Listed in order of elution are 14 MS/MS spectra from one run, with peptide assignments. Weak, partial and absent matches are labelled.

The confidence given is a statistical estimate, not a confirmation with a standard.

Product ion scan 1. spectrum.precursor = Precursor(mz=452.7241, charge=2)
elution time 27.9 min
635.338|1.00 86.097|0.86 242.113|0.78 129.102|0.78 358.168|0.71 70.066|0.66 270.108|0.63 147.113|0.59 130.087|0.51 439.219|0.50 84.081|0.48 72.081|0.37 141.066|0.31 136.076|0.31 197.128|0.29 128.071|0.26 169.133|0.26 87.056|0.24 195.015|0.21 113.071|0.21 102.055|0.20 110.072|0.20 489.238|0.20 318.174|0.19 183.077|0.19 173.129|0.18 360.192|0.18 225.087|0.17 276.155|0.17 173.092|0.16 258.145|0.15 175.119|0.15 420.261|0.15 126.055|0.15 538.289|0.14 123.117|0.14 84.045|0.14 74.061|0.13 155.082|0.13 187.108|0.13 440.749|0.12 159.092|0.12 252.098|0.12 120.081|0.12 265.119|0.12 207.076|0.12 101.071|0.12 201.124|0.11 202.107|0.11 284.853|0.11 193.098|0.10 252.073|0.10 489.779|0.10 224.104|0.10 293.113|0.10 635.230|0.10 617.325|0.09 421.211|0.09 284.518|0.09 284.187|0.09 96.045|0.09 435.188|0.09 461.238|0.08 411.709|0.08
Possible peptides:
  [Delta:H(2)C(2)]-ENPVYEK | 0.85
Modified residues: an acetaldehyde adduct on the N-terminus
Bond coverage: 5 of 6
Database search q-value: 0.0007
Assigned peaks: 70.066 (immonium P), 72.081 (immonium V), 84.045 (immonium E-18), 84.081 (immonium K-17), 87.056 (immonium N), 102.055 (immonium E), 128.071 (a(1)), 129.102 (y(1)-18), 130.087 (y(1)-17), 136.076 (immonium Y), 147.113 (y(1)), 169.133 (internal PV-28), 197.128 (internal PV), 242.113 (a(2)), 252.098 (b(2)-18), 258.145 (y(2)-18), 265.119 (internal YE-28), 270.108 (b(2)), 276.155 (y(2)), 293.113 (internal YE), 318.174 (y(5)(2+)), 360.192 (internal PVY), 421.211 (y(3)-18), 439.219 (y(3)), 489.238 (internal PVYE), 538.289 (y(4)), 617.325 (y(5)-18), 635.338 (y(5))

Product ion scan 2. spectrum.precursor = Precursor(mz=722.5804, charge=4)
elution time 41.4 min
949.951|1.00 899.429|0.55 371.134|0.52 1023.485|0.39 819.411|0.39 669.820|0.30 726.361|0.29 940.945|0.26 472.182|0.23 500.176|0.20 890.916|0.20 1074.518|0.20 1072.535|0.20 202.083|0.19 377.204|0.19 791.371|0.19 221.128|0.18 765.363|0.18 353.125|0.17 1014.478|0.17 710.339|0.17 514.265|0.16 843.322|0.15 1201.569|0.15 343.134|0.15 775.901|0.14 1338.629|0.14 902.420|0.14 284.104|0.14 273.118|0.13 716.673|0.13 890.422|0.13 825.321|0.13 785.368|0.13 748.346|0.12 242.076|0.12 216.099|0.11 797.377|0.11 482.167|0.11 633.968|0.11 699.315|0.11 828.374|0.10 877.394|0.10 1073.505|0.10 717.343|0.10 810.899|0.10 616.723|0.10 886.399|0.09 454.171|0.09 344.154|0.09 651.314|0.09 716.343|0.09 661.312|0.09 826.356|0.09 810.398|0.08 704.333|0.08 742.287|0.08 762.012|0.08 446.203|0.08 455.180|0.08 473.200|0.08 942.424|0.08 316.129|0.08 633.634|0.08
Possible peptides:
  SNWEAGNT[Dehydrated]FTC[Carbamidomethyl]SVLHEGLHNHHTEK | 0.35
  SNWE[Dehydrated]AGNTFTC[Carbamidomethyl]SVLHEGLHNHHTEK | 0.25
  SNWEAGNTFT[Dehydrated]C[Carbamidomethyl]SVLHEGLHNHHTEK | 0.15
Assigned peaks for the first candidate: 202.083 (b(2)), 316.129 (internal WE), 371.134 (b(3)-17), 377.204 (y(3)), 446.203 (internal NT[Dehydrated]FT), 500.176 (b(4)-17), 514.265 (y(4)), 633.634 (y(16)(3+)), 633.968 (y(16)(3+) isotope), 651.314 (y(5)), 661.312 (y(11)-17(2+)), 669.820 (y(11)(2+)), 710.339 (y(18)(3+)), 726.361 (y(12)(2+)), 742.287 (b(7)-17), 748.346 (y(19)(3+)), 765.363 (y(6)), 775.901 (y(13)(2+)), 810.398 (y(14)-18(2+)), 810.899 (y(14)-17(2+)), 819.411 (y(14)(2+)), 825.321 (b(8)-17), 890.422 (y(15)-18(2+)), 890.916 (y(15)-17(2+)), 899.429 (y(15)(2+)), 902.420 (y(7)), 940.945 (y(16)-18(2+)), 949.951 (y(16)(2+)), 1014.478 (y(17)-18(2+)), 1023.485 (y(17)(2+)), 1072.535 (y(9)), 1201.569 (y(10)), 1338.629 (y(11))

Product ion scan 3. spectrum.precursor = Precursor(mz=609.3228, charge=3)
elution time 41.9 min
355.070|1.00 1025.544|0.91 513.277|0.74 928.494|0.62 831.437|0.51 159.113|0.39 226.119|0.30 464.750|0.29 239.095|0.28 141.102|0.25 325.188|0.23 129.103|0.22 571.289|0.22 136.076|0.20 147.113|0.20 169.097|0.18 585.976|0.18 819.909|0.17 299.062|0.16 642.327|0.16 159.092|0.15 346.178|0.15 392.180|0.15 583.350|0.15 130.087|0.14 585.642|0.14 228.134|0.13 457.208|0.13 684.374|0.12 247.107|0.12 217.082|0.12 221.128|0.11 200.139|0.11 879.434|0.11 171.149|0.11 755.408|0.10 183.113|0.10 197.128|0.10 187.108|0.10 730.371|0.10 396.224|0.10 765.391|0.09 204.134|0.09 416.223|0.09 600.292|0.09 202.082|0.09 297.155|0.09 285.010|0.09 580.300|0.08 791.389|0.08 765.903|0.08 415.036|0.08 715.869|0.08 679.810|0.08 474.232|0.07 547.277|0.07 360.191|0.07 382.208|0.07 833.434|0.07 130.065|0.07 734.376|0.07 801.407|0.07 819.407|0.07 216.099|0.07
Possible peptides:
  APQVYT[Formyl]IPPPKEQMAK | 0.75
Assigned peaks: 129.103 (y(1)-18), 130.087 (y(1)-17), 136.076 (immonium Y), 141.102 (a(2)), 147.113 (y(1)), 169.097 (b(2)), 200.139 (y(2)-18), 226.119 (internal PQ), 228.134 (internal QV), 297.155 (b(3)), 325.188 (internal PQV), 392.180 (internal VYT[Formyl]), 396.224 (b(4)), 416.223 (y(7)(2+)), 464.750 (y(8)(2+)), 513.277 (y(9)(2+)), 585.642 (y(15)(3+)), 585.976 (y(15)(3+) isotope), 715.869 (y(12)(2+)), 801.407 (b(7)), 831.437 (y(7)), 928.494 (y(8)), 1025.544 (y(9))

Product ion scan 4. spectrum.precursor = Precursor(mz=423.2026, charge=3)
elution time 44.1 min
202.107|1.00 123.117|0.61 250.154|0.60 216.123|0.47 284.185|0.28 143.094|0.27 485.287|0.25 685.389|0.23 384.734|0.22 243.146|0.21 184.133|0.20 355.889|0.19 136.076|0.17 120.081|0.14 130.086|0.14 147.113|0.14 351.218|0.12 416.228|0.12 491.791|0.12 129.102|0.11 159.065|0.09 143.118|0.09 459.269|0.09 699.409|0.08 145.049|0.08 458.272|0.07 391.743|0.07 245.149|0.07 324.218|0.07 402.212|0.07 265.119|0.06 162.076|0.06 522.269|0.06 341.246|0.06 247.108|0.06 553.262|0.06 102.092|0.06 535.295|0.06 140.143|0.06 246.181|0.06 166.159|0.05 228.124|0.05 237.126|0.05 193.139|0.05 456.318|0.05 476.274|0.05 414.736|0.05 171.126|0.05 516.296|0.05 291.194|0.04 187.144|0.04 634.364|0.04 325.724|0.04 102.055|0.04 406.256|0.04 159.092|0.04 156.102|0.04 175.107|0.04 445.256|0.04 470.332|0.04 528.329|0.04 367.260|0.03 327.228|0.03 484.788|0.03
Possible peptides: no reliable match

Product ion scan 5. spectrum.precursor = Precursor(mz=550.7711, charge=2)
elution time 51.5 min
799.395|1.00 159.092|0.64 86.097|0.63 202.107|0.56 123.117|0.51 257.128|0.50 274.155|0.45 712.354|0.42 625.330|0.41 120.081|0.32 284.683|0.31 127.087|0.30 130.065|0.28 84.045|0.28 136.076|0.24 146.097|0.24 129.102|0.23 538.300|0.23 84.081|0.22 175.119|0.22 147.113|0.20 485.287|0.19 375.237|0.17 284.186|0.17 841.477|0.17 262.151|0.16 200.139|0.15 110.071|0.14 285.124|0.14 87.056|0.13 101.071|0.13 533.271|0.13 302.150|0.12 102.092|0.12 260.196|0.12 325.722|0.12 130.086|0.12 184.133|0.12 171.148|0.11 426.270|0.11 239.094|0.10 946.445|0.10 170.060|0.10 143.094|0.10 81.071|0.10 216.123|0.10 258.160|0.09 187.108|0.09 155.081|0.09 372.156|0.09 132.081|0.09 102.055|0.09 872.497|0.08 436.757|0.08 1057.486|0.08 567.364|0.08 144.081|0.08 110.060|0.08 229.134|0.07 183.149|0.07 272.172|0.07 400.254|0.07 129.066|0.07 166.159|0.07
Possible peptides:
  [Delta:H(2)C(2)]-QFSSSYLSR | 0.85
Modified residues: an acetaldehyde adduct on the N-terminus
Bond coverage: 7 of 8
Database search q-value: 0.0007
Assigned peaks: 84.045 (immonium Q-17), 86.097 (immonium L/I), 101.071 (immonium Q), 120.081 (immonium F), 127.087 (a(1)), 136.076 (immonium Y), 155.081 (b(1)), 175.119 (y(1)), 262.151 (y(2)), 274.155 (a(2)), 285.124 (b(2)-17), 302.150 (b(2)), 372.156 (b(3)-17), 375.237 (y(3)), 538.300 (y(4)), 625.330 (y(5)), 799.395 (y(7))

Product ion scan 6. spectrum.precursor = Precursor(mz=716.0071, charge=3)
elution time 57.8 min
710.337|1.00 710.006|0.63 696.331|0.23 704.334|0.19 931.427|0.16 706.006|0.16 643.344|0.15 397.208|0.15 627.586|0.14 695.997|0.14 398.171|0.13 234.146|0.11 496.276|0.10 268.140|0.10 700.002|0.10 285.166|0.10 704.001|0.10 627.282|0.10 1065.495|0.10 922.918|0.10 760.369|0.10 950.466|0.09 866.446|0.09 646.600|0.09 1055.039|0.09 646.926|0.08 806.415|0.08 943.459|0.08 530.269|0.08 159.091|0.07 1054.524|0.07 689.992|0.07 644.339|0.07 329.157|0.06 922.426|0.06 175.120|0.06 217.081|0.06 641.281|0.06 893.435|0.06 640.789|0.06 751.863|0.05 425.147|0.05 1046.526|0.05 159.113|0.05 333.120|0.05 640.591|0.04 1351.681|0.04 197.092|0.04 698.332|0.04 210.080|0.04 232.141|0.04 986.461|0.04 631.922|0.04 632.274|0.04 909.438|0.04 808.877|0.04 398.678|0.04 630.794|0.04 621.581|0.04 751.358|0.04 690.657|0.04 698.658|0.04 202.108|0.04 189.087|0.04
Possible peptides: none found

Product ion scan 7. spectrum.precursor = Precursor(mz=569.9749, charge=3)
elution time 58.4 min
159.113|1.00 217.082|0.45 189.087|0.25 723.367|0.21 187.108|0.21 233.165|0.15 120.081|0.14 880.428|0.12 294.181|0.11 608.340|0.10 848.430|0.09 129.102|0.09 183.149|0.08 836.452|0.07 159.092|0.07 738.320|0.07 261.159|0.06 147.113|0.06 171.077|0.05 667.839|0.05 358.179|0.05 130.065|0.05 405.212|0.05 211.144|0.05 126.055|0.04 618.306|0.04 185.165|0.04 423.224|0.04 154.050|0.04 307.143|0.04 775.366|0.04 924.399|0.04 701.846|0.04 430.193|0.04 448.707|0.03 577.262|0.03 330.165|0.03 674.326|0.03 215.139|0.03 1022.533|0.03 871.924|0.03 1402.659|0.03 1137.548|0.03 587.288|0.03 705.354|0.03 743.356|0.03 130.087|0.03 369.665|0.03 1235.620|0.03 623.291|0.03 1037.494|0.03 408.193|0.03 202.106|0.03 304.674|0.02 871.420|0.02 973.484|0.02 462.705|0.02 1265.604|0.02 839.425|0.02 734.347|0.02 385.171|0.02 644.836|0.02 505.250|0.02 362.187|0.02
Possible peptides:
  FLLVS[Formyl]AGDRVTITC[Carbamidomethyl]K | 0.20
  FLLVSAGDRVT[Formyl]ITC[Carbamidomethyl]K | 0.15
Assigned peaks for the first candidate: 120.081 (immonium F), 129.102 (y(1)-18), 130.087 (y(1)-17), 147.113 (y(1)), 233.165 (a(2)), 261.159 (b(2)), 307.143 (y(2)), 408.193 (y(3)), 618.306 (y(11)(2+)), 667.839 (y(12)(2+))

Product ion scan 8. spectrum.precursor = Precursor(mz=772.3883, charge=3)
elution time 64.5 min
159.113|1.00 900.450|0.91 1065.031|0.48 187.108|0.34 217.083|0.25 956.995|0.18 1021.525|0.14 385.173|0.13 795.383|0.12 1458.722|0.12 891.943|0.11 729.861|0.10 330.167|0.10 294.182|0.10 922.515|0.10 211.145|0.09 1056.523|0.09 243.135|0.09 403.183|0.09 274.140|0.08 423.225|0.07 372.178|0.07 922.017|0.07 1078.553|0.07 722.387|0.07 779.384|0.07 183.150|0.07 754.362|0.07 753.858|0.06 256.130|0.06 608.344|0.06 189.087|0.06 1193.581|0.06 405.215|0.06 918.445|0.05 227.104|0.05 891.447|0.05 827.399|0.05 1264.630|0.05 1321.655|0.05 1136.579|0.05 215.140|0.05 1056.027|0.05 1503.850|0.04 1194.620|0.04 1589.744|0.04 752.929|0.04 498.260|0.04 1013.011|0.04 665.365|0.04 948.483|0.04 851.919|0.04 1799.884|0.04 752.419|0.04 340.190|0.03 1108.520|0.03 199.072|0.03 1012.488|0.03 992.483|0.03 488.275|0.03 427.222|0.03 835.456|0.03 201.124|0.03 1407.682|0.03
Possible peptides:
  SVSELPIMH[Carbamidomethyl]QDWLNGKEFK | 0.40
  SVSELPIMHQD[Carbamidomethyl]WLNGKEFK | 0.25
Assigned peaks for the first candidate: 159.113 (a(2)), 183.150 (internal LP-28), 187.108 (b(2)), 189.087 (internal SE-28), 199.072 (internal SE-18), 211.145 (internal LP), 215.140 (internal EL-28), 217.083 (internal SE), 243.135 (internal EL), 256.130 (b(3)-18), 274.140 (b(3)), 294.182 (y(2)), 330.167 (internal SEL), 340.190 (internal ELP), 385.173 (b(4)-18), 403.183 (b(4)), 405.215 (y(3)-18), 423.225 (y(3)), 427.222 (internal SELP), 498.260 (b(5)-18), 608.344 (y(5)), 722.387 (y(6)), 729.861 (y(11)(2+)), 795.383 (y(12)(2+)), 835.456 (y(7)), 851.919 (y(13)(2+)), 891.447 (y(14)-18(2+)), 891.943 (y(14)-17(2+)), 900.450 (y(14)(2+)), 948.483 (y(15)-17(2+)), 956.995 (y(15)(2+)), 1013.011 (y(16)-17(2+)), 1021.525 (y(16)(2+)), 1056.027 (y(17)-18(2+)), 1056.523 (y(17)-17(2+)), 1065.031 (y(17)(2+)), 1136.579 (y(9)), 1264.630 (y(10)), 1458.722 (y(11)), 1589.744 (y(12)), 1799.884 (y(14))

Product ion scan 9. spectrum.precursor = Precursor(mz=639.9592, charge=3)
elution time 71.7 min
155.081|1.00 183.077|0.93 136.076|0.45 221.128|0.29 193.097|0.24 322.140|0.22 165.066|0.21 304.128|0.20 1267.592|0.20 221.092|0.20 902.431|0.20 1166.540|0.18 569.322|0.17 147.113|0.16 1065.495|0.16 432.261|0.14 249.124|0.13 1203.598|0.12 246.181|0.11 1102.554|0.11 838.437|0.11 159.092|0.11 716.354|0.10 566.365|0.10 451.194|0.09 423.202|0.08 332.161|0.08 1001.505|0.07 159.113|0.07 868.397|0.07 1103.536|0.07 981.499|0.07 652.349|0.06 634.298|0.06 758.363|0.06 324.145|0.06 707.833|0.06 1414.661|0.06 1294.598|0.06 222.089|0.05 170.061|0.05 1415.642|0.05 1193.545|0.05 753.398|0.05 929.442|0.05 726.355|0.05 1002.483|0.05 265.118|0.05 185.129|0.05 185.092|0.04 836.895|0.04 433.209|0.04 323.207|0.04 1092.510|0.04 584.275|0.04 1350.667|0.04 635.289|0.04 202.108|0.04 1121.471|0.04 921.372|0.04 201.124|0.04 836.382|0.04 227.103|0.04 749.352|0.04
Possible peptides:
  [Delta:H(2)C(2)]-ASGYTFTDYWMHWVK | 0.40
Assigned peaks: 136.076 (immonium Y), 147.113 (y(1)), 159.092 (immonium W), 185.092 (b(2)), 246.181 (y(2)), 432.261 (y(3)), 569.322 (y(4)), 635.289 (b(6)-18)

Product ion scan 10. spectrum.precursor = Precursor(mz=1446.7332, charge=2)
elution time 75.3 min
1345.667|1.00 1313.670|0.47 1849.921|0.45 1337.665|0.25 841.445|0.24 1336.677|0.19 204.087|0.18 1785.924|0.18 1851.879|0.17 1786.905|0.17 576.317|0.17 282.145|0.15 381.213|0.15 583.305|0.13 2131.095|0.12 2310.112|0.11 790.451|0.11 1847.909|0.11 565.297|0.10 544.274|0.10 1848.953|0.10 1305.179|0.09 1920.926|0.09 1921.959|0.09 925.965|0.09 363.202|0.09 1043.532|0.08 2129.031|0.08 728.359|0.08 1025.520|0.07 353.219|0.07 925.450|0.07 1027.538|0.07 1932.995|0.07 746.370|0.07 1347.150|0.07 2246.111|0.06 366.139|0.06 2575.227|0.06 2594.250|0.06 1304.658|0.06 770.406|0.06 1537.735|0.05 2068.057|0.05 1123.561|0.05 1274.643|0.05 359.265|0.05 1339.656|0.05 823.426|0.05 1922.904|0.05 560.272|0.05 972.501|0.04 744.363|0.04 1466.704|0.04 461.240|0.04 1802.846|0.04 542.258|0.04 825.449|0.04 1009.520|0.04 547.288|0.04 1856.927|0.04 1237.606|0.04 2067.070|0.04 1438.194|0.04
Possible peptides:
  TTPPSVYP[Oxidation]LAPGSAAQTNSM[Oxidation]VTLGC[Carbamidomethyl]LVK | 0.40
Assigned peaks: 282.145 (b(3)-18), 359.265 (y(3)), 381.213 (internal PPSV), 461.240 (internal YP[Oxidation]LA), 544.274 (internal PPSVY), 560.272 (internal PSVYP[Oxidation]), 565.297 (b(6)-18), 576.317 (y(5)), 583.305 (b(6)), 728.359 (b(7)-18), 746.370 (b(7)), 790.451 (y(7)), 925.450 (y(18)(2+)), 972.501 (b(9)), 1025.520 (b(10)-18), 1043.532 (b(10)), 1237.606 (y(11)), 1313.670 (y(26)-64(2+)), 1336.677 (y(26)-18(2+)), 1337.665 (b(14)-18), 1345.667 (y(26)(2+)), 1438.194 (prec-17(2+)), 1537.735 (b(16)-17), 1849.921 (y(18)), 1856.927 (b(19)), 1920.926 (y(19)), 2129.031 (y(21)-18), 2310.112 (y(22))

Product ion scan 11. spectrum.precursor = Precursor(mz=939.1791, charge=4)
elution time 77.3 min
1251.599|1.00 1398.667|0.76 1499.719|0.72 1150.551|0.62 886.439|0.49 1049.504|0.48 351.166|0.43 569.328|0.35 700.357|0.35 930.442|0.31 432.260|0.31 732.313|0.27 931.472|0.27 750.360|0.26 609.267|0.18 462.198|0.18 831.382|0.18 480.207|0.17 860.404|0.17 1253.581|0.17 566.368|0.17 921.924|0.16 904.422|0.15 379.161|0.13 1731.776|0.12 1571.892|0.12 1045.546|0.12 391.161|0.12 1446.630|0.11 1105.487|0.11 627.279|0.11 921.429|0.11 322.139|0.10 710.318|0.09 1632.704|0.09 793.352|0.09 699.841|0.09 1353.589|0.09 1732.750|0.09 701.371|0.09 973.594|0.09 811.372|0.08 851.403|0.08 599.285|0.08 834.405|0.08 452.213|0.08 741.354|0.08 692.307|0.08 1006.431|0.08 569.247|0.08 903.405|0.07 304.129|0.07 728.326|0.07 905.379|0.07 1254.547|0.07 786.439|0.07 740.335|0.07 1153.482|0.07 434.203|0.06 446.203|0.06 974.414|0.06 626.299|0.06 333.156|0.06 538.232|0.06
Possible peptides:
  FTISRDNSQSILY[Phospho]LQM[Oxidation]NALRAEDSATYYC[Carbamidomethyl]AR | 0.30
  FTISRDNSQSILYLQM[Oxidation]NALRAEDSAT[Phospho]YYC[Carbamidomethyl]AR | 0.15
Assigned peaks for the first candidate: 446.203 (internal M[Oxidation]NAL), 452.213 (b(8)-18(2+)), 569.247 (y(4)), 732.313 (y(5)), 834.405 (b(7)), 851.403 (b(14)-17(2+)), 904.422 (b(8)-17), 921.429 (b(8)), 974.414 (y(8)-17), 1049.504 (b(9)), 1251.599 (b(21)-17(2+))

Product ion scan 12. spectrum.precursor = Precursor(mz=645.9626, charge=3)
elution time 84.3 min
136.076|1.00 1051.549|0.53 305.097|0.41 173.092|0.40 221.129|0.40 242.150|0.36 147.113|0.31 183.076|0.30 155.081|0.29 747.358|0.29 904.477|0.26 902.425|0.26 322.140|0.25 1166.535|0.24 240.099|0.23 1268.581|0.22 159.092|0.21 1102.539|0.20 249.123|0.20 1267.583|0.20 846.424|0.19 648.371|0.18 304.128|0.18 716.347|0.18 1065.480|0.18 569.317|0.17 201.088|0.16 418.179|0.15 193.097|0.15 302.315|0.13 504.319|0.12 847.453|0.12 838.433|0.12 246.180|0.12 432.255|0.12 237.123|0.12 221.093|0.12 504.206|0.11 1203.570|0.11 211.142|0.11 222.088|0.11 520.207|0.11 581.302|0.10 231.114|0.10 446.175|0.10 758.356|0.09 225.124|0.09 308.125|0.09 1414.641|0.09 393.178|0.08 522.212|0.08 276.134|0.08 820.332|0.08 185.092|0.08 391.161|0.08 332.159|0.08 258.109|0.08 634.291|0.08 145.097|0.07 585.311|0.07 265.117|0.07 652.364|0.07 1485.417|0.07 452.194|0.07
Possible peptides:
  [Acetyl]-ASGYTFTTYWM[Oxidation]HWVK | 0.80
Assigned peaks: 136.076 (immonium Y), 147.113 (y(1)), 159.092 (immonium W), 173.092 (a(2)), 183.076 (b(2)-18), 201.088 (b(2)), 221.129 (internal TF-28), 237.123 (internal YT-28), 240.099 (b(3)-18), 246.180 (y(2)), 249.123 (internal TF), 258.109 (b(3)), 265.117 (internal YT), 304.128 (internal GYT-18), 322.140 (internal GYT), 432.255 (y(3)), 504.206 (b(5)-18), 522.212 (b(5)), 569.317 (y(4)), 634.291 (y(9)(2+)), 716.347 (y(5)), 758.356 (y(11)(2+)), 838.433 (y(6)-64), 902.425 (y(6)), 1065.480 (y(7)), 1102.539 (y(8)-64), 1166.535 (y(8)), 1267.583 (y(9)), 1268.581 (y(9) isotope), 1414.641 (y(10))

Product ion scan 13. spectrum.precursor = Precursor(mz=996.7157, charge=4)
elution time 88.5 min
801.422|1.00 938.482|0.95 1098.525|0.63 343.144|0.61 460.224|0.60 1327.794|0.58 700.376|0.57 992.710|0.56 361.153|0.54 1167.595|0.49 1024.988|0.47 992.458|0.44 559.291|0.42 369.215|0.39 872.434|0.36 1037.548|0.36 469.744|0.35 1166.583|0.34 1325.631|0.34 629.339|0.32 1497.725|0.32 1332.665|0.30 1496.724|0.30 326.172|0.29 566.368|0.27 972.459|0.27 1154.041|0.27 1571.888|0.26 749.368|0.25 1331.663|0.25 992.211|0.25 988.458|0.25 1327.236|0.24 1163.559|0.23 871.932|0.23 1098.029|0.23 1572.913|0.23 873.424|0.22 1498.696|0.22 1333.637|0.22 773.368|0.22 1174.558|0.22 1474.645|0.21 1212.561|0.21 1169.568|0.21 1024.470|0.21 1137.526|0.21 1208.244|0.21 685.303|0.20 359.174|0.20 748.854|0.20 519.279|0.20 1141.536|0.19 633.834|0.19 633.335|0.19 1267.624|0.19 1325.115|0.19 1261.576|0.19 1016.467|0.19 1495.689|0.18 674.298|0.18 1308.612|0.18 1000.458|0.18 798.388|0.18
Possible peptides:
  VTC[Carbamidomethyl]VVVDISKDDPEVQFSWFVDDVEVHTAQTQPR, carrying a calcium ion in place of two protons (+37.947 Da) at an undetermined site | 0.40
Assigned peaks: 326.172 (internal PEV), 343.144 (b(3)-18), 359.174 (internal C[Carbamidomethyl]VV), 361.153 (b(3)), 460.224 (b(4)), 469.744 (y(8)(2+)), 519.279 (y(9)(2+)), 559.291 (b(5)), 629.339 (y(5)), 633.335 (y(11)(2+)), 633.834 (y(11)(2+) isotope), 685.303 (b(12)(2+)), 700.376 (y(6)), 801.422 (y(7)), 872.434 (y(22)(3+)), 938.482 (y(8)), 992.211 (prec-18(4+)), 992.458 (prec-17(4+)), 992.710 (prec-17(4+) isotope), 1037.548 (y(9)), 1166.583 (y(10)), 1167.595 (y(10) isotope)

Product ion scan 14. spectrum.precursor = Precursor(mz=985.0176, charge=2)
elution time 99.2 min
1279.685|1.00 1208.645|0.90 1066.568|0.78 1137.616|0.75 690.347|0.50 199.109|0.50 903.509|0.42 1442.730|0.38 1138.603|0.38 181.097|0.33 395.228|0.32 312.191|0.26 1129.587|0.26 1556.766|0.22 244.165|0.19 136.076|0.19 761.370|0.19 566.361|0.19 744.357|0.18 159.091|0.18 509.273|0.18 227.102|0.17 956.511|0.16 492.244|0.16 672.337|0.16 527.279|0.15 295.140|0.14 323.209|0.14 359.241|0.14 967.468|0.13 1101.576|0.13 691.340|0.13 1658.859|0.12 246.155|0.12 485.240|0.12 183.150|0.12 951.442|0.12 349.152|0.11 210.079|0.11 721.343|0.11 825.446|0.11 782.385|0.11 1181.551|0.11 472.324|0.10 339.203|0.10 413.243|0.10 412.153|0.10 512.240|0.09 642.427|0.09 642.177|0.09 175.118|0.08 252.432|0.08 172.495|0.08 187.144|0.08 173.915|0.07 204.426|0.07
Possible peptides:
  [Acetyl]-VGLTNYAAAYC[Carbamidomethyl]TGLLLAR | 0.85
Modified residues: acetylation on the N-terminus and carbamidomethylation on C11
Bond coverage: 14 of 17
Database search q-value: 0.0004
Assigned peaks: 136.076 (immonium Y), 175.118 (y(1)), 181.097 (b(2)-18), 199.109 (b(2)), 246.155 (y(2)), 312.191 (b(3)), 349.152 (internal NYA), 359.241 (y(3)), 395.228 (b(4)-18), 413.243 (b(4)), 472.324 (y(4)), 492.244 (internal LTNY), 509.273 (b(5)-18), 527.279 (b(5)), 642.427 (y(6)), 672.337 (b(6)-18), 690.347 (b(6)), 744.357 (b(7)-17), 761.370 (b(7)), 903.509 (y(8)), 1066.568 (y(9)), 1137.616 (y(10)), 1208.645 (y(11)), 1279.685 (y(12)), 1442.730 (y(13)), 1556.766 (y(14))

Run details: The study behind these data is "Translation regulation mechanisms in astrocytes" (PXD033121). The sample analysed here came from Mus musculus. The digest was prepared with trypsin. The peptide ions were fragmented by HCD; the mass spectrometer was Q Exactive HF.